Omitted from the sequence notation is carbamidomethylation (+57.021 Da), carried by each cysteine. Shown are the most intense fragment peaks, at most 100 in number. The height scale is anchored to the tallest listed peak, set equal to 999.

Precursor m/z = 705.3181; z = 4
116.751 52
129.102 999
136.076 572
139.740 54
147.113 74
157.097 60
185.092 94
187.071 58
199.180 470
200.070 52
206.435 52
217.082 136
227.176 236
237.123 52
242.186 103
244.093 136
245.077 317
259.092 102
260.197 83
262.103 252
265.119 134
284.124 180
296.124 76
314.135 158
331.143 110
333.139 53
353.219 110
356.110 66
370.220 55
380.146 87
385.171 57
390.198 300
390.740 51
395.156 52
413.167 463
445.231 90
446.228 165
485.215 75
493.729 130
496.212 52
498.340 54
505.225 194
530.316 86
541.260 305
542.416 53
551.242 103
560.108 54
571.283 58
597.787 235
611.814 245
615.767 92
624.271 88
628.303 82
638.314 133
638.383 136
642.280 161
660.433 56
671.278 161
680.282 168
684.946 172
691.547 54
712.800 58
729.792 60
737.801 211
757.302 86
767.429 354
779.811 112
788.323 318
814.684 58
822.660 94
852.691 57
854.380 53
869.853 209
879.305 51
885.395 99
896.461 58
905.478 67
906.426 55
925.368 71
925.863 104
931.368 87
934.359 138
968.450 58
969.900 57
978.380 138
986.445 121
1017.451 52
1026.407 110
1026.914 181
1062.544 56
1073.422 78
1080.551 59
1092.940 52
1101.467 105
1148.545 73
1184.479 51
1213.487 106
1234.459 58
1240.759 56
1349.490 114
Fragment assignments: 136.08: immonium Y, 157.10: internal PS-CO, 185.09: internal PS, 187.07: internal GE, 199.18: a2, 217.08: internal SE, 227.18: b2, 237.12: internal YT-CO, 242.19: internal LK, 244.09: y2-H2O, 245.08: y2-NH3, 259.09: internal EE, 262.10: y2, 265.12: internal YT, 284.12: internal PGE, 296.12: internal EPS-H2O, 314.14: internal EPS, 380.15: internal SEY, 390.20: y3, 413.17: internal PGEE, 485.22: y8-NH3++, 493.73: y8++, 496.21: internal KDHN[Deamidated], 505.23: y4, 551.24: y9++, 615.77: y10++, 624.27: y5-H2O, 638.38: b6, 642.28: y5, 671.28: y11-H2O++, 680.28: y11++, 737.80: y12++, 757.30: y6, 767.43: b7, 779.81: y13-NH3++, 788.32: y13++, 869.85: y14++, 885.40: y7, 925.37: y15-H2O++, 925.86: y15-NH3++, 934.36: y15++, 968.45: y8-H2O, 986.45: y8, 1026.41: y17++, 1026.91: y17++ iso1, 1062.54: b10-H2O, 1080.55: b10, 1101.47: y9, 1213.49: y10-NH3
Peptide call: LLKPGEEPSEYTDEEDTKDHN[Deamidated]KQD 0.99
Mods: deamidation on N21; Formula: C118H180N30O50; Precursor mass error: -1.1 ppm; Bonds covered: 17 of 23; Source protein: Membrane-associated progesterone receptor component 2 (PGRMC2, O15173); Protein positions: 200-223; Residues whose order the peaks leave open: K3-E6, P8-S9, Q23-D24

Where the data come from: Origin (species): Homo sapiens. Experimental condition: clinical group: histologically normal; time: adult; material: retina; extract: basic reversed-phase peptide fractionation; method: basic reversed-phase fractionation, LTQ Orbitrap Elite; fraction: 17. Precursor fragmentation: HCD.